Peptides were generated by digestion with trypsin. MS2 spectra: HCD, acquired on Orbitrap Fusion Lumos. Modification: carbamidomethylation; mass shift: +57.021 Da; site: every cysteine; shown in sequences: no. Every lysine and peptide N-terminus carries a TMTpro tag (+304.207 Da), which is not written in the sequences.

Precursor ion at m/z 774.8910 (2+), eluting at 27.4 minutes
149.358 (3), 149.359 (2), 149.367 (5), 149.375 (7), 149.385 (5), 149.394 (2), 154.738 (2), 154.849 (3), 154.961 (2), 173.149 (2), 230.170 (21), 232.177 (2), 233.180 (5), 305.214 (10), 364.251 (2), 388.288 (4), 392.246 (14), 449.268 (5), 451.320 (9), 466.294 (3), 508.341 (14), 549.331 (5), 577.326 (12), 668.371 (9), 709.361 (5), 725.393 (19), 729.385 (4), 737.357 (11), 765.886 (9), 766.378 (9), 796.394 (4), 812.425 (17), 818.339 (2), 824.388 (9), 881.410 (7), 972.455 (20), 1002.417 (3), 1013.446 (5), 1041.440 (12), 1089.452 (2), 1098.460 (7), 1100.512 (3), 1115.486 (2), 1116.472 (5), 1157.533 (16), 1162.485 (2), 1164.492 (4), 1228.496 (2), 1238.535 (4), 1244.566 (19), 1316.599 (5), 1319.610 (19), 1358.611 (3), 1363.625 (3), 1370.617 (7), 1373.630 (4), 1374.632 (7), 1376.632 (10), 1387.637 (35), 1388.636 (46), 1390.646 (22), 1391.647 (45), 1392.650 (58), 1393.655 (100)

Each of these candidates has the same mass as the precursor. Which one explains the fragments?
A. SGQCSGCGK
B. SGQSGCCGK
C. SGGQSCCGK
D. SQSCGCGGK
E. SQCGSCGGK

A = SGQCSGCGK.

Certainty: 0.99
Fragment annotation: tag ion = 305.214 | a1 = 364.251 | b1 = 392.246 | b2 = 449.268 | y1 = 451.320 | y2 = 508.341 | a3 = 549.331 | b3 = 577.326 | y3 = 668.371 | a4 = 709.361 | y4 = 725.393 | b4 = 737.357 | p-H2O++ = 765.886 | p-NH3++ = 766.378 | a5 = 796.394 | y5 = 812.425 | b5 = 824.388 | b6 = 881.410 | y6 = 972.455 | a7 = 1013.446 | b7 = 1041.440 | b8 = 1098.460 | y7 = 1100.512 | y8 = 1157.533